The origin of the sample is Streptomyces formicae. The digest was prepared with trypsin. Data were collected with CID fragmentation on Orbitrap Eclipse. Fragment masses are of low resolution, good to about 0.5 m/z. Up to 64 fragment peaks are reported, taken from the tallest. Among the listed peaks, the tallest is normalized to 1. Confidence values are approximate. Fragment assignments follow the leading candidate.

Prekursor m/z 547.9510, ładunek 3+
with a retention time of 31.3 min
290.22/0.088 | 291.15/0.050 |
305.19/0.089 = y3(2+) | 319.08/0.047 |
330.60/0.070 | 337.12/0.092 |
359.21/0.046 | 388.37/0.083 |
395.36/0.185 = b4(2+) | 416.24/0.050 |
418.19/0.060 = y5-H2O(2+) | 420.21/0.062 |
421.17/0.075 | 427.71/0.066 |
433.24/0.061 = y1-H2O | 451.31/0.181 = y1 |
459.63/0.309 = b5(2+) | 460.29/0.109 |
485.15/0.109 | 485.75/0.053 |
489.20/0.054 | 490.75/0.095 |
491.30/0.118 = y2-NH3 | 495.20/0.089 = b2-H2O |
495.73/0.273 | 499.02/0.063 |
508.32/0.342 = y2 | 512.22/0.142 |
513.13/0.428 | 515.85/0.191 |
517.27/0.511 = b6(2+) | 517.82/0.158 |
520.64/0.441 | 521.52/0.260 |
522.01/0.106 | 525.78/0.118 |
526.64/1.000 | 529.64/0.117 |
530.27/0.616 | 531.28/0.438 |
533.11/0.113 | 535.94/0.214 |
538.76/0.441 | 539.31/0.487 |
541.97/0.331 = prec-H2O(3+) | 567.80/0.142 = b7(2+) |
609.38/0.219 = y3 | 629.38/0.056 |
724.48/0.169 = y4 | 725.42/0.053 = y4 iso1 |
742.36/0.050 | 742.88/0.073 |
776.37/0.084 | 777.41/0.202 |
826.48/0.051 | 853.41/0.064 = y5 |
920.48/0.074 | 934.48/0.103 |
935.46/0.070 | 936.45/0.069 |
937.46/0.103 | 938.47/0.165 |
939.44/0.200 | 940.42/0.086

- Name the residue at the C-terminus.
  Lysine [K].

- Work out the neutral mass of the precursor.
  Result 1640.831 Da; calc: (m/z − 1.00728) × 3.

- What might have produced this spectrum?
  [TMTpro]-AHM[Oxidation]EEDTGK[TMTpro] (99%)

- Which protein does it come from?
  Aspartyl/glutamyl-tRNA(Asn/Gln) amidotransferase subunit B (gatB, A0A291QGN3), residues 136 to 144.

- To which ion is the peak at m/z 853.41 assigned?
  m/z 853.41, ion y5, the last 5 residues (EDTGK), charge 1+.

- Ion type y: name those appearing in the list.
  y1, y2, y3, y4 and y5.

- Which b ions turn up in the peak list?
  b4, b5, b6 and b7.